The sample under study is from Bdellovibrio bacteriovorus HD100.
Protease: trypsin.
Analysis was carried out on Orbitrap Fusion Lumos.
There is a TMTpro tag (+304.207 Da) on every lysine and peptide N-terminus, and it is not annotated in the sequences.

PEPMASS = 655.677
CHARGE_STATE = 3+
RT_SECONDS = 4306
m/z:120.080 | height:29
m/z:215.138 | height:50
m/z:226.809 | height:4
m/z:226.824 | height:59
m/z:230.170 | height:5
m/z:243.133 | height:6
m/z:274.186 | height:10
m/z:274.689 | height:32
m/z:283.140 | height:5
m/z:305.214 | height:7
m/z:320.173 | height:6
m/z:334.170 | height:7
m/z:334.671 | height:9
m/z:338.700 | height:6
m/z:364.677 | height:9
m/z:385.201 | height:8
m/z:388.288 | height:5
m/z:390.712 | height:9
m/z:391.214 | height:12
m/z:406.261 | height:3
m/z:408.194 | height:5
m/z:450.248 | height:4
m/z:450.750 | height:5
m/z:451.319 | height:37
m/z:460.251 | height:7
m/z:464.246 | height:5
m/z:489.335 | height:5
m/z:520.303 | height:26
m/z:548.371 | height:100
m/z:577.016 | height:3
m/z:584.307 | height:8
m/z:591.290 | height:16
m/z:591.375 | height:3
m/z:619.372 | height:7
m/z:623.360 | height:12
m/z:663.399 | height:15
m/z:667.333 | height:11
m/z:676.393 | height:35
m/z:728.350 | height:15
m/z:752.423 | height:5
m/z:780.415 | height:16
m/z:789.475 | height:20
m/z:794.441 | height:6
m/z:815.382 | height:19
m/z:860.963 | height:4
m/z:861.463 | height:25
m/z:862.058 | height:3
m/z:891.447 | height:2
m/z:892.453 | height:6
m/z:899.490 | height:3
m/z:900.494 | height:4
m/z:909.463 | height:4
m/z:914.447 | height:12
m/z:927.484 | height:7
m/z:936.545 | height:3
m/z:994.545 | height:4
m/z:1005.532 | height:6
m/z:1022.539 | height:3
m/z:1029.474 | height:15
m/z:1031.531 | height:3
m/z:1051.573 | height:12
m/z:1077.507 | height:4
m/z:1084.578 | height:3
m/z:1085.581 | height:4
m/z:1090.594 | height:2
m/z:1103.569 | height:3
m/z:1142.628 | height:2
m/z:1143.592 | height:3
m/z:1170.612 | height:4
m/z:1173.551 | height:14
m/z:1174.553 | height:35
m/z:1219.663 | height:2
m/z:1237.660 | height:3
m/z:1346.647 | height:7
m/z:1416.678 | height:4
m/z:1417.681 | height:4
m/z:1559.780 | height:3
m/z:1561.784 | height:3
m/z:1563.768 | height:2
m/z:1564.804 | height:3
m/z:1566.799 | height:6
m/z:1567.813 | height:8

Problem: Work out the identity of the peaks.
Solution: 120.080 (immonium F), 274.186 (y2), 305.214 (cleaved tag), 364.677 (y6++), 406.261 (b1), 408.194 (y7++), 460.251 (y4), 520.303 (b2), 591.290 (y5), 591.375 (a3), 619.372 (b3), 676.393 (b4), 728.350 (y6), 789.475 (b5), 815.382 (y7), 914.447 (y8), 936.545 (b6), 1029.474 (y9), 1051.573 (b7), 1219.663 (b9-H2O), 1237.660 (b9), 1346.647 (y12)

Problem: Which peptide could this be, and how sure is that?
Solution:
#1 TNVGLFDVSHMGEVR, 99%

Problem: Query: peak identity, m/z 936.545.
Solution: The signal at m/z 936.545 is annotated b6: the first 6 residues (TNVGLF), charge 1+.